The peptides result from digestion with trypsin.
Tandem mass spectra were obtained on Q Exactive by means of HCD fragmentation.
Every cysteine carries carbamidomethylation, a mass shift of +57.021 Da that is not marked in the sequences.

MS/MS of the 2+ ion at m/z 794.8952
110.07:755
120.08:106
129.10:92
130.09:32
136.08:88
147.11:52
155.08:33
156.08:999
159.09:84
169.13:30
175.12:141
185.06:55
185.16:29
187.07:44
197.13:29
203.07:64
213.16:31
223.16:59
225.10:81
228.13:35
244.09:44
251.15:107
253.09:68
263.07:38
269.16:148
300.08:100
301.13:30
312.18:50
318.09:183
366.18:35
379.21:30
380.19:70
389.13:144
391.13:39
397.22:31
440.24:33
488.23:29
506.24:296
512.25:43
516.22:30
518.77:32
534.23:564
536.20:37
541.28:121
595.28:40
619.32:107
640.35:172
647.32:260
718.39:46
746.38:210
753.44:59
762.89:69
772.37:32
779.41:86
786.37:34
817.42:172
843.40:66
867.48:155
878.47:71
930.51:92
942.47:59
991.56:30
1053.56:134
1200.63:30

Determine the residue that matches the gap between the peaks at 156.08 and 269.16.
Taking the difference yields 113.08, in agreement with leucine or isoleucine (L/I), residue mass 113.08.

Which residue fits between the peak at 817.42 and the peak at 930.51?
The interval measures 113.09 and matches leucine or isoleucine (L/I), residue mass 113.08.

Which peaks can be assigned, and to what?
* 156.08 = y1
* 269.16 = y2
* 397.22 = y3
* 512.25 = y4
* 772.37 = y6
* 843.40 = y7
* 942.47 = y8
* 534.23 = b5
* 647.32 = b6
* 746.38 = b7
* 817.42 = b8
* 930.51 = b9
* 251.15 = y2-18
* 379.21 = y3-18
* 380.19 = y3-17
* 595.28 = y5-64
* 779.41 = y7-64
* 878.47 = y8-64
* 991.56 = y9-64
* 516.22 = b5-18
* 155.08 = a2
* 506.24 = a5
* 619.32 = a6
* 718.39 = a7
* 762.89 = prec-64^2
* 185.16 = internal LV-28
* 213.16 = internal LV
* 225.10 = internal DH-28
* 244.09 = internal DQ
* 253.09 = internal DH
* 263.07 = internal M(+15.99)D
* 366.18 = internal DHL
* 391.13 = internal M(+15.99)DQ
* 110.07 = H immonium

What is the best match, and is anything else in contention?
(-17.03)-QAVDHLVALM(+15.99)DQLH - almost certain, 99%

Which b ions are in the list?
b5, b6, b7, b8 and b9.

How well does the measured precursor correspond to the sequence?
From the calculated m/z, 794.8930, an error of +2.7 ppm follows.